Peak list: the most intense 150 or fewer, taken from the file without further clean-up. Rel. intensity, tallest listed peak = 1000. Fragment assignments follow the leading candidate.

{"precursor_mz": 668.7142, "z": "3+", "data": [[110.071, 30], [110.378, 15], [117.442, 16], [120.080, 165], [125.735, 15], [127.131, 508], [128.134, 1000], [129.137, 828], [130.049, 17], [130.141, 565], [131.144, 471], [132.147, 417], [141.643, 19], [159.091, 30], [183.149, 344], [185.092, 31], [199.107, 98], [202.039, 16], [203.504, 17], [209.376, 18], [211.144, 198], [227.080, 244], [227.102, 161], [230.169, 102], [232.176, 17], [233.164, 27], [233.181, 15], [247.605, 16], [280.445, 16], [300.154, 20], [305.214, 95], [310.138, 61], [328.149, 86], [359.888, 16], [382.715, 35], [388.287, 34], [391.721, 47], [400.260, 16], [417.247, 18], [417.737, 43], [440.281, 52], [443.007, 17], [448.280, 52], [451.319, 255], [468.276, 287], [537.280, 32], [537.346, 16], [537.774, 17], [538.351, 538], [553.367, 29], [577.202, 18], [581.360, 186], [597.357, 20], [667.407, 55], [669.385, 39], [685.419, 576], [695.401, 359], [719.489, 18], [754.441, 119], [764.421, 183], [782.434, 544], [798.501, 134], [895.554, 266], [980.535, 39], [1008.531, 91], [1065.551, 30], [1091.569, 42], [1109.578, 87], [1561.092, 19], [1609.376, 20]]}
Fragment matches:
- 128.134: reporter ion
- 129.137: reporter ion
- 685.419: y3
- 130.141: reporter ion
- 782.434: b4
- 538.351: y2
- 127.131: reporter ion
- 131.144: reporter ion
- 132.147: reporter ion
- 695.401: b3
- 183.149: PL-CO internal
- 468.276: b1
- 895.554: y5
- 451.319: y1
- 211.144: PL internal
- 581.360: b2
- 764.421: b4-H2O
- 120.080: imm(F)
- 227.102: PE internal
- 798.501: y4
- 754.441: a4
- 199.107: TP internal
- 305.214: whole tag
- 1008.531: b6
- 1109.578: b7
- 328.149: PET internal
- 310.138: PET-H2O internal
- 667.407: y3-H2O
- 448.280: y5^2+
- 440.281: a1
- 1091.569: b7-H2O
- 980.535: a6
- 185.092: SP internal
- 553.367: a2
Likeliest peptide: (+304.21)-YLNSPETPLFSK(+304.21)
Posterior probability: 0.99
Also possible: n/a
Modified residues: a TMTpro tag on the N-terminus and a TMTpro tag on K12; Theoretical neutral mass: 2003.1225 Da; Precursor error: -0.8 ppm; Bonds covered: 10 of 11; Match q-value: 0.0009; Precursor neutral mass: 2003.121 Da; Order taken from the database: P5-E6

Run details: For digestion, trypsin was used. Mass spectrometer used: Orbitrap Exploris 480. Note that fragments of known charge are reported as if singly charged.